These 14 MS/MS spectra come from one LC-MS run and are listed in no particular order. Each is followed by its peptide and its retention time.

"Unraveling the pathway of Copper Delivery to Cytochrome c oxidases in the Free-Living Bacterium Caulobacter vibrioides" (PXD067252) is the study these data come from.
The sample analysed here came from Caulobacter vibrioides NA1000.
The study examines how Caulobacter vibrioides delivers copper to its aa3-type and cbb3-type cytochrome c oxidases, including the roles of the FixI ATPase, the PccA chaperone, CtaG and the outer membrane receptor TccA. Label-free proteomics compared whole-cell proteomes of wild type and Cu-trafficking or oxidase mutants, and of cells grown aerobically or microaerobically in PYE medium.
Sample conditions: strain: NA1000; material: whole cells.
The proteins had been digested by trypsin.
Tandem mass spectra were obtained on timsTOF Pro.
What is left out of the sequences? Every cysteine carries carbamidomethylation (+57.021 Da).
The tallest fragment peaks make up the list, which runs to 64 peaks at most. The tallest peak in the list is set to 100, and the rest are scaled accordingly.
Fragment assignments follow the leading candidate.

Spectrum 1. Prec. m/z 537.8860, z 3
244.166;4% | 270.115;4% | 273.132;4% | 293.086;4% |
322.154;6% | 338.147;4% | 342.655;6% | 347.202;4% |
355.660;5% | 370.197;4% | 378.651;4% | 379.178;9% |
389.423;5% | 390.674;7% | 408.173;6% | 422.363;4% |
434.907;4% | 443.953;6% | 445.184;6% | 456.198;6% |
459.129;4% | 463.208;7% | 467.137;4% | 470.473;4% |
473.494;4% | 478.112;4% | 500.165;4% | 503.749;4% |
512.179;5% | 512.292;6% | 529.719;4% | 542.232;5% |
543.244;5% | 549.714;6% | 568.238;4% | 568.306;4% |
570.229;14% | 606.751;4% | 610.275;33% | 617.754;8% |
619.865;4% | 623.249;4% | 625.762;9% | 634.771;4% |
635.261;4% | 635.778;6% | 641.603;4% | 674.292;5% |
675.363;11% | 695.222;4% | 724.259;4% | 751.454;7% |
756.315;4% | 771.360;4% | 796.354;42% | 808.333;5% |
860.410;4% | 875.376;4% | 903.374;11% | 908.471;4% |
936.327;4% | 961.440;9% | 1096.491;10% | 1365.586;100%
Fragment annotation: y3 +CQR 463.208, y4 +F 610.275, y5 +W 796.354, y7 +HY 1096.491, y9^2 +GD 634.771, y10 +P 1365.586, y9-18^2 625.762, y10-18^2 674.292, int PGDHY 570.229, int PGDHYW 756.315
Shortlist:
1) DMPGDHYWFCQR (confidence 99%)
tR = 35.0 min

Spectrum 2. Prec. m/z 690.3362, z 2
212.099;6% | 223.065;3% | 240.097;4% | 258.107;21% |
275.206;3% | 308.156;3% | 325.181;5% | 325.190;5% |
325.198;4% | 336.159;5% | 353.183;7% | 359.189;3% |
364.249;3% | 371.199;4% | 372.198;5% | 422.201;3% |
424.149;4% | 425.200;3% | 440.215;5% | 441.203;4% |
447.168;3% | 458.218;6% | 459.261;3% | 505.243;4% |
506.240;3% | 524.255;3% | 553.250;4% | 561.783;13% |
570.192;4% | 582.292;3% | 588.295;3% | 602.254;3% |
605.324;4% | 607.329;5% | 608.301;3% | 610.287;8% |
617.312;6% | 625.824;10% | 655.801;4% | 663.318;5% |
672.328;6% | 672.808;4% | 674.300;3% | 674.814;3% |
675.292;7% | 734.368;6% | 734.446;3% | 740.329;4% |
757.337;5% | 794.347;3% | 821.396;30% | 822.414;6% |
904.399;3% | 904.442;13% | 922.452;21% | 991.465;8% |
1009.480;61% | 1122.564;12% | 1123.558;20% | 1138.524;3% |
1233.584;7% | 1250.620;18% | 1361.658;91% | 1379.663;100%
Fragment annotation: y2 +KK 275.206, y5 +ENS 605.324, y6 +E 734.368, y7 +S 821.396, y8 +T 922.452, y9 +S 1009.480, y9^2 505.243, y10 +L 1122.564, y10^2 561.783, y11 +Q 1250.620, y11^2 625.824, b2 +EQ 258.107, b3 +L 371.199, b4 +S 458.218, b8 904.399, b11 +NSK 1233.584, y4-17 459.261, y5-17 588.295, y8-18 904.442, y9-18 991.465, y11-17^2 617.312, b2-18 240.097, b3-18 353.183, b4-18 440.215, b4-17 441.203, b7-18 757.337, precursor 1379.663, int TSEE 447.168
Shortlist:
1) EQLSTSEENSKK (confidence 99%)
tR = 12.1 min

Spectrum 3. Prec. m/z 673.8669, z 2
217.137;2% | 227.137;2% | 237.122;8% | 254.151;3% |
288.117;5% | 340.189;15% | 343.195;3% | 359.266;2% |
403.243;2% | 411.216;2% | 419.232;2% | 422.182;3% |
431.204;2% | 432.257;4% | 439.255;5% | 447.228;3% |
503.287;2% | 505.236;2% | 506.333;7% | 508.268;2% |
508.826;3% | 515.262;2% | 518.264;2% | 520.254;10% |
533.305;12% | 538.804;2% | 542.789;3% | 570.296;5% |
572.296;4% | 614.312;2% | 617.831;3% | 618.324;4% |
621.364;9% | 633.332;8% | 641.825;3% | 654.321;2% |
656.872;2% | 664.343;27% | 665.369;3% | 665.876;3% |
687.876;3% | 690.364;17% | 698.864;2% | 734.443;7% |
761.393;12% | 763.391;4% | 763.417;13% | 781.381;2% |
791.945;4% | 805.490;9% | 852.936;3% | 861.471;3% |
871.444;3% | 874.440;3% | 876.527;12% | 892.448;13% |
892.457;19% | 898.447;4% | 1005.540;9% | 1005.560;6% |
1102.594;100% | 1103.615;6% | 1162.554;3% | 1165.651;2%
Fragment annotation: y4 432.257, y5 +T 533.305, y6 +M 664.343, y7 +V 763.417, y8 +E 892.457, y9 +L 1005.540, y10 +P 1102.594, y8-18 874.440, b6-18 665.369, a2 217.137, int PLE 340.189, int PLEV 439.255, int PLEVM 570.296
Shortlist:
1) IMPLEVMTGSLR (confidence 99%)
tR = 43.2 min

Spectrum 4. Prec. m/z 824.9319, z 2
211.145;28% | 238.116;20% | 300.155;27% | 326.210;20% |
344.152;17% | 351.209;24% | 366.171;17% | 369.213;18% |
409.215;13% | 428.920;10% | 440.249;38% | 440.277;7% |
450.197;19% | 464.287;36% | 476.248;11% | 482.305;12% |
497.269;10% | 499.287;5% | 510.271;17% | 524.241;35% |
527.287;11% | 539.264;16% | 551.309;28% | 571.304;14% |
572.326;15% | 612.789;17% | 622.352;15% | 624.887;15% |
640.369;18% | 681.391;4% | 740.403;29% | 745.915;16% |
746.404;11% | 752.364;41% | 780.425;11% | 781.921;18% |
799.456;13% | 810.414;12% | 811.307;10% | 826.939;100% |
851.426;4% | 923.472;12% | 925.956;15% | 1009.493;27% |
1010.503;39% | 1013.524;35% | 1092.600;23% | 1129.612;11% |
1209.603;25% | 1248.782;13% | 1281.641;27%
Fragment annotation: y3 +YAR 409.215, y4 +D 524.241, y6 +EV 752.364, y7 +V 851.426, y9 +SA 1009.493, y11 +SL 1209.603, b4 369.213, b5 +A 440.249, b6 +S 527.287, b7 +L 640.369, b3-18 238.116, b4-18 351.209, b7-18 622.352, b9-18 780.425, a6 499.287, int AVE 300.155
Shortlist:
1) SAPIASLSAVEVDYAR (confidence 99%)
tR = 38.6 min

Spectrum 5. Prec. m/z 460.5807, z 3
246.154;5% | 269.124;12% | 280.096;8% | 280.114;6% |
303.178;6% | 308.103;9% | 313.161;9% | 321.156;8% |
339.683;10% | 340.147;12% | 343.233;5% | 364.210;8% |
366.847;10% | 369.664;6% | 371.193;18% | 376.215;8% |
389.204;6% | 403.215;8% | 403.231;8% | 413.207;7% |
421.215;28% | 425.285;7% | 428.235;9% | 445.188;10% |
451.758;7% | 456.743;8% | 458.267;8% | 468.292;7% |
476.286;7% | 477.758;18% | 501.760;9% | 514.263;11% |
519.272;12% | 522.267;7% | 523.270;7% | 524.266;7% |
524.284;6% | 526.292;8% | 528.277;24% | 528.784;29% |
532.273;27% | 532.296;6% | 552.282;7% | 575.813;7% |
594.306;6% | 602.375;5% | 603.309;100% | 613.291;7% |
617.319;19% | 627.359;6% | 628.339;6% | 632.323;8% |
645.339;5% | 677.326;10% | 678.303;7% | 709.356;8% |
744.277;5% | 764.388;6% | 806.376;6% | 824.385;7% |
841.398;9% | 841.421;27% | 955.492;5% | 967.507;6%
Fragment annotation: y3 +VER 403.231, y4 +E 532.273, y5 +A 603.309, y7 +TH 841.421, y7^2 421.215, y8^2 +L 477.758, y9^2 +T 528.277, y4-18 514.263, y7-17 824.385, y9-18^2 519.272, y10-18^2 575.813, b12-18^2 594.306, y9^2 13C 528.784
Shortlist:
1) GGPITLTHAEVER (confidence 99%)
tR = 26.1 min

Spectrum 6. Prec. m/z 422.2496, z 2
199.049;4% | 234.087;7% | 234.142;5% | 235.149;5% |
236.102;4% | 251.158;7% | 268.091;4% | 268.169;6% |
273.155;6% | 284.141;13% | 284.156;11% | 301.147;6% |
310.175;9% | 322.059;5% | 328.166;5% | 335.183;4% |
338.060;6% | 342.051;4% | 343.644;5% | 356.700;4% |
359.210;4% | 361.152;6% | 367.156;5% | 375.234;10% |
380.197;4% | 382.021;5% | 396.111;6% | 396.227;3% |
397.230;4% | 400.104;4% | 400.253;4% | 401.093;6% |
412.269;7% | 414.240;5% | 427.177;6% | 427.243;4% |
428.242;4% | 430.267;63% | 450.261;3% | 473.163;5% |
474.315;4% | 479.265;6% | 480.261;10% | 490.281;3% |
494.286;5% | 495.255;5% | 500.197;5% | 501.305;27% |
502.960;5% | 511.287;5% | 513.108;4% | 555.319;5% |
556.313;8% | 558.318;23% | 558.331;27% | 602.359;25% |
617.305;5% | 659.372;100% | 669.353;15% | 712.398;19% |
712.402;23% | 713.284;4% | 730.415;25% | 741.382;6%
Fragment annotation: y2 +SK 234.142, y4 +PV 430.267, y5 +A 501.305, y5^2 251.158, y6 +G 558.331, y7 +T 659.372, y8 +A 730.415, b5 414.240, b6 +P 511.287, y8-18 712.398, y8-18^2 356.700, b3-18 268.169, b5-18 396.227
Shortlist:
1) LATGAPVSK (confidence 99%)
tR = 17.3 min

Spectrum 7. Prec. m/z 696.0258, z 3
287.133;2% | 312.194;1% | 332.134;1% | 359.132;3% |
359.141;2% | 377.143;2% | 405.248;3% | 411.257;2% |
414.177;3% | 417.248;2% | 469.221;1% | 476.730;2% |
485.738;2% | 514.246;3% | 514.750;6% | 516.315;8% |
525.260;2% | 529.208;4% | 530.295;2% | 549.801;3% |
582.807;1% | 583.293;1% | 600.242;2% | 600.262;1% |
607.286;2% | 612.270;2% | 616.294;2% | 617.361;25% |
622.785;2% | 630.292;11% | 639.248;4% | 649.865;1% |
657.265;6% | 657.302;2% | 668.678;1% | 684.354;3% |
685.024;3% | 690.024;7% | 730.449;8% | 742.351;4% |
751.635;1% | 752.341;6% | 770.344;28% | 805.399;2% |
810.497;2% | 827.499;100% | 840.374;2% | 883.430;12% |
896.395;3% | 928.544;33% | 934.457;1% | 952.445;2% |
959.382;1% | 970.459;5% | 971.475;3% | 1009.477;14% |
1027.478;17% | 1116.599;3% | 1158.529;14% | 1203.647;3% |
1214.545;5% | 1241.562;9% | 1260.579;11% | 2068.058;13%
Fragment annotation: y3 +LER 417.248, y4 +V 516.315, y5 +T 617.361, y6 +L 730.449, y7 +P 827.499, y8 +T 928.544, y9^2 +M 530.295, y10 +G 1116.599, y11 +S 1203.647, b3 +EFH 414.177, b4 +D 529.208, b5 +A 600.242, b6 +G 657.265, b7 +L 770.344, b8 +L 883.430, b9 +S 970.459, b9^2 485.738, b10 +G 1027.478, b10^2 514.246, b11 +M 1158.529, b12^2 +T 630.292, y2-17 287.133, y7-18^2 405.248, y10-18^2 549.801, y12-18^2 649.865, b6-18 639.248, b7-18 752.341, b9-18 952.445, b9-18^2 476.730, b10-18 1009.477, b12-18 1241.562, a7 742.351, precursor-18^3 690.024, int TPL 312.194, int PLTV 411.257
Shortlist:
1) EFHDAGLLSGMTPLTVLER (confidence 99%)
tR = 45.6 min

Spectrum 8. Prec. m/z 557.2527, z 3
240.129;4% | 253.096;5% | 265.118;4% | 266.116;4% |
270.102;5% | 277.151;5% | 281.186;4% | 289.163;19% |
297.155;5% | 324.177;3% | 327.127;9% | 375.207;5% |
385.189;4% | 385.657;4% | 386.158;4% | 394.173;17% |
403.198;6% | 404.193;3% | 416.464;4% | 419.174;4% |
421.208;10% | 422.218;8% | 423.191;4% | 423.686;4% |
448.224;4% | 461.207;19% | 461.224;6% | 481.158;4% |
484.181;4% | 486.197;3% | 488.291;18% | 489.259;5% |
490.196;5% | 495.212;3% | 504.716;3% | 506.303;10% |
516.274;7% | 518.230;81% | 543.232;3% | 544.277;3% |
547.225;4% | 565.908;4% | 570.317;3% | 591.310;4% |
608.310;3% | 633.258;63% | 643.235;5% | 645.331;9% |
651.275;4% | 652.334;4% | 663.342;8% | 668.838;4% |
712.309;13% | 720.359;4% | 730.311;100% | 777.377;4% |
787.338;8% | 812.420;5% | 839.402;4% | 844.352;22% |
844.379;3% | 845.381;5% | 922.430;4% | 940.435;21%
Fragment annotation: y3 +GGR 289.163, y4 +D 404.193, y5 +G 461.207, y6 +G 518.230, y7 +D 633.258, y8 +P 730.311, y9 +G 787.338, y9^2 394.173, y10 +G 844.352, b3 +EKY 421.208, b5 +IE 663.342, b8 +YGG 940.435, y8-18 712.309, y9-17^2 385.657, y11-18^2 495.212, b3-18 403.198, b4-18 516.274, b5-18 645.331, b8-18 922.430, int GGPD 327.127
Shortlist:
1) EKYIEYGGPDGGDGGR (confidence 99%)
tR = 22.1 min

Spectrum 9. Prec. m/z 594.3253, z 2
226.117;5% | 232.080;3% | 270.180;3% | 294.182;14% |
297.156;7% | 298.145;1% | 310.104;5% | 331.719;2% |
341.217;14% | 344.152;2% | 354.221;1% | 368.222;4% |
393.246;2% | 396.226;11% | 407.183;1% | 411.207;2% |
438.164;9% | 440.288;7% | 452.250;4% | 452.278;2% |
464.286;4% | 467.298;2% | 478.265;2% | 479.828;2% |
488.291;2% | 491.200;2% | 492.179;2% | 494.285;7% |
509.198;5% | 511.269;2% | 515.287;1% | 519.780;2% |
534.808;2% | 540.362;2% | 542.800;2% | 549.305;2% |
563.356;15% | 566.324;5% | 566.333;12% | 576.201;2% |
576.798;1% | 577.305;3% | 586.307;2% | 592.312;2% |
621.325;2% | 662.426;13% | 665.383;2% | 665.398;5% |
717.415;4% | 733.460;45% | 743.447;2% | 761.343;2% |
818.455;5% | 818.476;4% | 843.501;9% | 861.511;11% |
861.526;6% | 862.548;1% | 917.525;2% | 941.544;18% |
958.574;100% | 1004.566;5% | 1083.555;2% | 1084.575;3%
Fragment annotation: y2 +FK 294.182, y3 +V 393.246, y4 +A 464.286, y5 +V 563.356, y6 +V 662.426, y6^2 331.719, y7 +A 733.460, y8 +Q 861.526, y9 +P 958.574, y9-17 941.544, b3-17 310.104, b4-17 438.164, b5-17 509.198, int PQ 226.117, int AVV 270.180, int PQA 297.156, int AVVA 341.217, int PQAV 396.226, int PQAVVA 566.333
Shortlist:
1) DNPQAVVAVFK (confidence 99%)
tR = 36.6 min

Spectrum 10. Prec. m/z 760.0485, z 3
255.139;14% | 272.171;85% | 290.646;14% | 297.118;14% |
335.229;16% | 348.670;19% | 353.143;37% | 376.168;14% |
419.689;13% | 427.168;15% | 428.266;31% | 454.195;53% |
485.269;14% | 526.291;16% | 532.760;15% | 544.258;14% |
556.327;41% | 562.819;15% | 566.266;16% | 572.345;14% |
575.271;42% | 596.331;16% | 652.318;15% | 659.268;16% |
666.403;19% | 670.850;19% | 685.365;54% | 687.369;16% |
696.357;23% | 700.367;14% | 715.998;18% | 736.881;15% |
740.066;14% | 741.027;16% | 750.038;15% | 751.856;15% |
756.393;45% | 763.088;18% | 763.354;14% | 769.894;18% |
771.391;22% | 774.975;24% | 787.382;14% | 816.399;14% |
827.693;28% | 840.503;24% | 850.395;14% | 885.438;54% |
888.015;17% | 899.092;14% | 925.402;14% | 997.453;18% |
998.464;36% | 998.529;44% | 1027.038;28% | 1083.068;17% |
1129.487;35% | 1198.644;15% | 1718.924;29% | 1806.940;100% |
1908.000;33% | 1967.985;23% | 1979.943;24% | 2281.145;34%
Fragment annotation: y2 +PR 272.171, y4 +GV 428.266, y5 +Q 556.327, y6 +E 685.365, y7 +A 756.393, y8 +E 885.438, y9 +L 998.529, y11 +SL 1198.644, y16 1806.940, y17 +T 1908.000, b4-18 353.143, b5-18 454.195, b11-18^2 575.271
Shortlist:
1) EPSGTPFNHLSLLEAEQGVPR (confidence 90%)
tR = 39.1 min

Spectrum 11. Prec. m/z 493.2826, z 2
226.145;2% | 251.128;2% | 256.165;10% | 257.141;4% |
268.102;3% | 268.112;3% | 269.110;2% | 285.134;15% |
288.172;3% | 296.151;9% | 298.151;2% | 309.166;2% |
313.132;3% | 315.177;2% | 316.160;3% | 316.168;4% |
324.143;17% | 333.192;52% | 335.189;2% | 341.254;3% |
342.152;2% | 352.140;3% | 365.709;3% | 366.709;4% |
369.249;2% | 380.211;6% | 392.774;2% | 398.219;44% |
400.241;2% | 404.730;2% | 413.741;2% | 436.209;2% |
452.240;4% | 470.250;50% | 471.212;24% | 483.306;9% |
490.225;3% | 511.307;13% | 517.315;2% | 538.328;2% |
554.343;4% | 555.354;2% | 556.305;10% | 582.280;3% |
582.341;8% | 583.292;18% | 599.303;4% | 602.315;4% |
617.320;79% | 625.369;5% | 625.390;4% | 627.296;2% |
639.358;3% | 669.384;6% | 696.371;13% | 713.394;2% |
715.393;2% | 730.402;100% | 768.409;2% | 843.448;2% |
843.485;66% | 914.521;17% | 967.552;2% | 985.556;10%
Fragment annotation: y2 +WK 333.192, y3 +H 470.250, y4 +F 617.320, y4^2 309.166, y5 +L 730.402, y5^2 365.709, y6 +L 843.485, y7 +A 914.521, b3 +AAL 256.165, b4 +L 369.249, y2-17 316.168, y3-18 452.240, a4 341.254, precursor 985.556, int FH-28 257.141, int FH 285.134, int HW-28 296.151, int HW 324.143, int LFH 398.219, int FHW 471.212
Shortlist:
1) AALLFHWK (confidence 99%)
tR = 36.6 min

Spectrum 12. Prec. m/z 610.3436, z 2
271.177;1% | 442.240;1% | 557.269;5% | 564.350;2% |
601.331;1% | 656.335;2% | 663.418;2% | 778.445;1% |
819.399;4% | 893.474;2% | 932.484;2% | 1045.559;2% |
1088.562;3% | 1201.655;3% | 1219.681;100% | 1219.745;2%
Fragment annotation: y4 564.350, y5 +V 663.418, y6 +D 778.445, y7 +D 893.474, b4 442.240, b5 +D 557.269, b6 +V 656.335, b7 +Y 819.399, b8 +L 932.484, b9 +L 1045.559, y2-17 271.177, precursor-18^2 601.331, precursor 1219.681
Shortlist:
1) LGRDDVYLLR (confidence 99%)
tR = 32.3 min

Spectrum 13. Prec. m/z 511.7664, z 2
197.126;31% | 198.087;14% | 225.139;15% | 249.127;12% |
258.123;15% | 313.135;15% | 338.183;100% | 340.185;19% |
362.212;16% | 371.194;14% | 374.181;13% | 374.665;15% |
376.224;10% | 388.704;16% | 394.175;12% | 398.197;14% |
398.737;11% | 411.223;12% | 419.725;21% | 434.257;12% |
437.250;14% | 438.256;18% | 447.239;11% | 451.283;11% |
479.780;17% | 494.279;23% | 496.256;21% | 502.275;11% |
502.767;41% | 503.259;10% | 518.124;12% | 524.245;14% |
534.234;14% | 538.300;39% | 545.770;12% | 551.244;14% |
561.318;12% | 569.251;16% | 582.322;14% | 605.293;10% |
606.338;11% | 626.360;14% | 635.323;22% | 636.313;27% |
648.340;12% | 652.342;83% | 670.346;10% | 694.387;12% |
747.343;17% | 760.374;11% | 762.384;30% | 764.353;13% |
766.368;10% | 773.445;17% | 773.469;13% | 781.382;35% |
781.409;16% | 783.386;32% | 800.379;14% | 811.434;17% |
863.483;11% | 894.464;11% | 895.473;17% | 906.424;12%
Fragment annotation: y2 +YR 338.183, y3 +V 437.250, y4 +T 538.300, y5 +N 652.342, y6 +E 781.382, y7 +L 894.464, b3 +QLE 371.194, y5-17 635.323, y6-17 764.353, b5-17 569.251, precursor-18^2 502.767, precursor-17^2 503.259
Shortlist:
1) QLENTVYR (confidence 99%)
tR = 20.9 min

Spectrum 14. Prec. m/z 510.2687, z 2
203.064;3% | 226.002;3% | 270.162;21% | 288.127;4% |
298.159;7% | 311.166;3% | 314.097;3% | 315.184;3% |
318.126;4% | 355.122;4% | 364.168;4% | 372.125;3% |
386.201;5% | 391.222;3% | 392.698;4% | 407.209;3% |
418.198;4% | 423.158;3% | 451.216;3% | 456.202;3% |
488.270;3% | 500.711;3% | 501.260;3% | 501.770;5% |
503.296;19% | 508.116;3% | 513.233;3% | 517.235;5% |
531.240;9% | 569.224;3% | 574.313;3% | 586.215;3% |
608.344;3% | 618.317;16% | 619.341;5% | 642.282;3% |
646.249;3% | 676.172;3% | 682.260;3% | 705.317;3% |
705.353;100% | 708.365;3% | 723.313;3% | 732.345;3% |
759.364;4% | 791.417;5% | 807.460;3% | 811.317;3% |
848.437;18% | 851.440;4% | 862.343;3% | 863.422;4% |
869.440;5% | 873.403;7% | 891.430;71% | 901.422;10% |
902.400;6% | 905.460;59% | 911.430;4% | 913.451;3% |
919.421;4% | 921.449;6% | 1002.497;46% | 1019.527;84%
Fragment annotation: y4 503.296, y5 +D 618.317, y6 +S 705.353, y7 +W 891.430, b2 +KW 315.184, b4 +SD 517.235, b6 +SQ 732.345, b2-17 298.159, precursor-18^2 501.260, precursor 1019.527
Shortlist:
1) KWSDSQLR (confidence 99%)
tR = 18.3 min